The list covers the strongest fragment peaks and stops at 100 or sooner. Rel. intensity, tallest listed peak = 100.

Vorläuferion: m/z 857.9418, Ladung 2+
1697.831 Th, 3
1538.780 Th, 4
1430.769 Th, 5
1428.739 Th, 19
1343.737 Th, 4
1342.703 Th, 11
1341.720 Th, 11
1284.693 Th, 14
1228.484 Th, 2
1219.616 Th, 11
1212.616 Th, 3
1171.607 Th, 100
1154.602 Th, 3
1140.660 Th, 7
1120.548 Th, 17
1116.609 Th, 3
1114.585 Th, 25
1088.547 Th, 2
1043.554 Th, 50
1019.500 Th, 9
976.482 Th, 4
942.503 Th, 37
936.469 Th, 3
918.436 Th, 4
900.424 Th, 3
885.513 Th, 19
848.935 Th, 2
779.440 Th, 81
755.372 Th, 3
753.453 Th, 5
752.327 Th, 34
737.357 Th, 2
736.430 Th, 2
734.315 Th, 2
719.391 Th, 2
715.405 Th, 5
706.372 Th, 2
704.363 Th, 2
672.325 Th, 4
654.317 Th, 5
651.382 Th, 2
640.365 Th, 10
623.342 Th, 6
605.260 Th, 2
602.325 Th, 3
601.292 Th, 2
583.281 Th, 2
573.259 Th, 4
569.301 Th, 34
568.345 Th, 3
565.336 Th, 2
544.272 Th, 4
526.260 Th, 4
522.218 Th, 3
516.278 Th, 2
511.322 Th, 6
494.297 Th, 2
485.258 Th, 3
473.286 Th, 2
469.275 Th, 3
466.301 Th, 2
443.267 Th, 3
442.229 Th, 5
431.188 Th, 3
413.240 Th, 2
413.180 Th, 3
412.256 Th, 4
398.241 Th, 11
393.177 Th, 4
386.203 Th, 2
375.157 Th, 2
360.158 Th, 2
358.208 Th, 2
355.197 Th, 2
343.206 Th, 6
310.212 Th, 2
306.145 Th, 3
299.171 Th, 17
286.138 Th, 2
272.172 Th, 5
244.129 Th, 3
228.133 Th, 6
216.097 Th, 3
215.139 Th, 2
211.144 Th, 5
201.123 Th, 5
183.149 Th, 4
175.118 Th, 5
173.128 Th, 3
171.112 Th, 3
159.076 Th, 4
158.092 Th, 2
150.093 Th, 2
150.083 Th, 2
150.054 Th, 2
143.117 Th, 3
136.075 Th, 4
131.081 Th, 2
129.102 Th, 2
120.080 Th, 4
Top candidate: SAQSGLGATYPLPEAPR (prob. 0.99)
Mods: none
Elemental formula: C75H119N21O25
Calculated mass: 1713.8686 Da
Intensity explained: 64%
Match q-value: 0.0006
Source protein: Uncharacterized protein (APY09_04910, A0A0V8RS20)
Location: 139-155
Organism: Schaalia odontolytica
Observed mass: 1713.869 Da
Termini: one end was not made by the enzyme
Order taken from the database: S1-A2, P11-L12, P13-E14
Assignments: 175.118 = y1, 272.172 = y2, 343.206 = y3, 569.301 = y5, 779.440 = y7, 942.503 = y8, 1043.554 = y9, 1114.585 = y10, 1171.607 = y11, 1284.693 = y12, 1341.720 = y13, 1428.739 = y14, 159.076 = b2, 431.188 = b5, 544.272 = b6, 601.292 = b7, 672.325 = b8, 158.092 = y1-NH3, 706.372 = y14-NH3(2+), 1538.780 = y15-H2O, 413.180 = b5-H2O, 526.260 = b6-H2O, 583.281 = b7-H2O, 654.317 = b8-H2O, 755.372 = b9-H2O, 918.436 = b10-H2O, 131.081 = a2, 516.278 = a6, 848.935 = p-H2O(2+), 143.117 = int. GL-CO, 171.112 = int. GL, 183.149 = int. PL-CO, 211.144 = int. PL, 216.097 = int. QS, 228.133 = int. GLG, 299.171 = int. GLGA, 386.203 = int. QSGL, 393.177 = int. GATY, 136.075 = imm Y

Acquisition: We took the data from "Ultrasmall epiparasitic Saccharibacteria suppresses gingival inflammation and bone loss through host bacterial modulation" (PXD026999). The sample was obtained from Schaalia odontolytica. Experimental condition: material: cell wall; medium: brain heart infusion (BHI) broth; time: 24 h growth; extract: mutanolysin-released cell wall proteins. The enzyme used for digestion was trypsin. For these measurements the instrument was Orbitrap Fusion.